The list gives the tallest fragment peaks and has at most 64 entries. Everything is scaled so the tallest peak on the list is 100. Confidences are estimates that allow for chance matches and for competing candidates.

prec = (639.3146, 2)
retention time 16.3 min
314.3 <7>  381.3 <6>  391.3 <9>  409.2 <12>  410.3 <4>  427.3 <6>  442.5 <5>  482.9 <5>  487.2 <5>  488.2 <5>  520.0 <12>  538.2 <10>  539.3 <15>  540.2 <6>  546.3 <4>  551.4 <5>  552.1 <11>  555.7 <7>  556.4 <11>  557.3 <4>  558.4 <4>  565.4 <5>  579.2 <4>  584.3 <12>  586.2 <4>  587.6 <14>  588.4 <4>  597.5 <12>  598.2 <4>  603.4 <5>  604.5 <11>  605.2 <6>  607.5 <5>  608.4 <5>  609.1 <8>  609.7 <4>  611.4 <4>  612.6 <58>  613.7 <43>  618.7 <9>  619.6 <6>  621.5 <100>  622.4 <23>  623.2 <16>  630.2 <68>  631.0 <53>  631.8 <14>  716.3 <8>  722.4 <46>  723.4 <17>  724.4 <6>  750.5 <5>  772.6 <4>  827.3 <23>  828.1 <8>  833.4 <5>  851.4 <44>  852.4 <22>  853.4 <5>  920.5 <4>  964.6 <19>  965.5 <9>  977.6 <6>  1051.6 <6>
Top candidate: EALLETTETDR (99%)
Modifications: none; Calculated mass: 1276.6147 Da; Error: -0.0 ppm; Share of listed intensity explained: 48%; Source protein: Hypothetical_protein_-_conserved (LINF_330033600, A0A6L0XN98); Protein's organism: Leishmania infantum; Observed mass: 1276.615 Da; Order taken from the database: E1-L3, T7-E8, T9-R11
Peaks accounted for: 314.3 (b3) | 391.3 (y3) | 409.2 (b4-H2O) | 427.3 (b4) | 482.9 (y8++) | 539.3 (y9++ or b5-NH3) | 556.4 (b5) | 557.3 (b5 isotope) | 621.5 (y5) | 622.4 (y5 isotope) | 630.2 (precursor-H2O++) | 722.4 (y6) | 723.4 (y6 isotope) | 833.4 (y7-H2O) | 851.4 (y7) | 852.4 (y7 isotope) | 964.6 (y8) | 965.5 (y8 isotope)

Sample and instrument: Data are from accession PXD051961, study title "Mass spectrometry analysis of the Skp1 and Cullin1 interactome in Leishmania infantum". Organism: Leishmania infantum. Affinity purification–mass spectrometry was used to define the interactomes of the Cullin-1-RING ligase components SKP1 and CUL1 in Leishmania infantum promastigotes. Lines expressing endogenously tagged 3xmyc-mCherry::SKP1 or 3xmyc-mCherry::CUL1 (three replicates each) were immunoprecipitated with anti-myc beads and compared to the untagged parental Cas9 T7 line (two replicates) as a negative control. Recorded for this sample: material: promastigote cells; genotype: 3xmyc-mCherry::SKP1 tagged; treatment: anti-myc pull-down, bait SKP1; extract: anti-myc immunoprecipitate, on-bead tryptic digest. Enzyme: trypsin. The fragmentation method was CID, and the measurements were made on LTQ Orbitrap Velos. Fragment masses are of low resolution, good to about 0.5 m/z.